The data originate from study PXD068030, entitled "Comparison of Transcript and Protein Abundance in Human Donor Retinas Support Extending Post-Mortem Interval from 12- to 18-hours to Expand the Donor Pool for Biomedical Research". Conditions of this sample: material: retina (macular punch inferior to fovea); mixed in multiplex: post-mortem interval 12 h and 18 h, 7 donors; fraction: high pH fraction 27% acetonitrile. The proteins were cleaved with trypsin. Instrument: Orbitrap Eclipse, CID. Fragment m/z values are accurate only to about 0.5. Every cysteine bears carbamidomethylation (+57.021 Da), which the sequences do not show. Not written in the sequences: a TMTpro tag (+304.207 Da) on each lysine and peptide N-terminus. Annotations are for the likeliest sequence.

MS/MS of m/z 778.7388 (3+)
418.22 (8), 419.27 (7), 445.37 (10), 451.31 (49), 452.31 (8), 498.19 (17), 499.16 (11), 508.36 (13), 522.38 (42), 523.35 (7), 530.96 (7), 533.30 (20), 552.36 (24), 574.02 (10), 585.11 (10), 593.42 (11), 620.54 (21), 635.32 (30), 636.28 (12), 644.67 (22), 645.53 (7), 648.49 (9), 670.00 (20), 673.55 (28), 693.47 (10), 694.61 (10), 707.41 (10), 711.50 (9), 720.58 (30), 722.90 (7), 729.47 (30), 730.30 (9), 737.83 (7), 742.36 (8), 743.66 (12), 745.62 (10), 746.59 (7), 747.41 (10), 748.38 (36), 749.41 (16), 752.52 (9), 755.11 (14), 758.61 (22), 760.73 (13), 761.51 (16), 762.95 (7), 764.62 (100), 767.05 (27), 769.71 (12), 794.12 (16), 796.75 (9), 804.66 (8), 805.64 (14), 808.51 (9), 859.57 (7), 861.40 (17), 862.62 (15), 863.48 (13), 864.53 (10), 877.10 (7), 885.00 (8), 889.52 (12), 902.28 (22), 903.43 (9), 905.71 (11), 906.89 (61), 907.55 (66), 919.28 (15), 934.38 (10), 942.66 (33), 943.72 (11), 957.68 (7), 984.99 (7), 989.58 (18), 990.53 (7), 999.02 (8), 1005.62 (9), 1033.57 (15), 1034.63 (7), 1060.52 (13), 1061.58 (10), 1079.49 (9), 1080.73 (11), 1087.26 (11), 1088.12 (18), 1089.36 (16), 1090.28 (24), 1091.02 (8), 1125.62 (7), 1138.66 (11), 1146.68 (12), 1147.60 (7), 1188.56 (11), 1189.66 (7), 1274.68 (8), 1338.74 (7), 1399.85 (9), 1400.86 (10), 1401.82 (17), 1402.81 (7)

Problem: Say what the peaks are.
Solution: {"y3": 498.19, "y4": 635.32, "y5": 748.38, "y6": 861.40, "y7": 989.58, "y8": 1060.52, "y8^2+": 530.96, "y9": 1188.56, "b2": 533.30, "b4": 729.47, "b5": 889.52, "b7": 1033.57, "b8": 1146.68, "b8^2+": 574.02, "b9": 1274.68, "b10^2+": 673.55, "b12^2+": 794.12, "b14^2+": 919.28, "b15^2+": 999.02, "b16^2+": 1080.73, "b4-H2O": 711.50, "y4 M+1": 636.28, "b4 M+1": 730.30, "y5 M+1": 749.41, "y7 M+1": 990.53, "b7 M+1": 1034.63, "y8 M+1": 1061.58, "b8 M+1": 1147.60, "y9 M+1": 1189.66}

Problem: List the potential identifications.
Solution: VEPVCSGLQAQILHCYR (very high)

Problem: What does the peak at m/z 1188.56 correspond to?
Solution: What appears at m/z 1188.56 is y9, namely the last 9 residues (QAQILHCYR), charge 1+.

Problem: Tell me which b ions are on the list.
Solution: b2, b4, b5, b7, b8, b9, b10, b12, b14, b15 and b16.